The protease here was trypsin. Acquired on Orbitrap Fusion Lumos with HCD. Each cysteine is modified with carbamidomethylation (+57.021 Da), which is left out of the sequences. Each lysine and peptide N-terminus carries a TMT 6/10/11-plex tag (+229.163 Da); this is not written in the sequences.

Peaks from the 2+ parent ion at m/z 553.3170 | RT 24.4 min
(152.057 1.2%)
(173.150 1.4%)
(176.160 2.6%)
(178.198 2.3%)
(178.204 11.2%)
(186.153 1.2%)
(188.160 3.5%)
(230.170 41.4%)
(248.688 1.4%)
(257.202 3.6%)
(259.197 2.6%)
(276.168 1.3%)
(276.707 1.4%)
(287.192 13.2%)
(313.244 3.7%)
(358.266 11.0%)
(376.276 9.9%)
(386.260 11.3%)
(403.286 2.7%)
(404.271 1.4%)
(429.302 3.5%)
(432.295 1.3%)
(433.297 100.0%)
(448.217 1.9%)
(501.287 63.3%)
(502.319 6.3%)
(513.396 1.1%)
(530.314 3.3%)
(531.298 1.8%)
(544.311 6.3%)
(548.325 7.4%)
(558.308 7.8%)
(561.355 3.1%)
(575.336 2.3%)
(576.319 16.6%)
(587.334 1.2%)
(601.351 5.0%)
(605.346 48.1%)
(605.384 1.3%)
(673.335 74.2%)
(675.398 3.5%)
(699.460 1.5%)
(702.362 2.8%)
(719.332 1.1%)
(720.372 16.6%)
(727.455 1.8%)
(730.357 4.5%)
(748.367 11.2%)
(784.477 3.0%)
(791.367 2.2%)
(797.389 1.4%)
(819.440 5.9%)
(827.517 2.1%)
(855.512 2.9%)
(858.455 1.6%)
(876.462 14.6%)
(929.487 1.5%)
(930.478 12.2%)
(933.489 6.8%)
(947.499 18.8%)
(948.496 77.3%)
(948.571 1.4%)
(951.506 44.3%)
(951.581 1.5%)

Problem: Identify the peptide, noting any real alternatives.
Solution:
#1 GVDGN[+0.9840]GK [firm, 99%]

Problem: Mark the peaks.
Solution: tag ion at 230.170, a1 at 259.197, b1 at 287.192, a2 at 358.266, y1 at 376.276, b2 at 386.260, y2 at 433.297, b3 at 501.287, y3-H2O at 530.314, y3-NH3 at 531.298, precursor-H2O(2+) at 544.311, y3 at 548.325, b4 at 558.308, y4-H2O at 587.334, y4 at 605.346, b5 at 673.335, y5-H2O at 702.362, y5 at 720.372, b6 at 730.357, y6 at 819.440

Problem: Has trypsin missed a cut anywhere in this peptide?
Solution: Zero missed sites.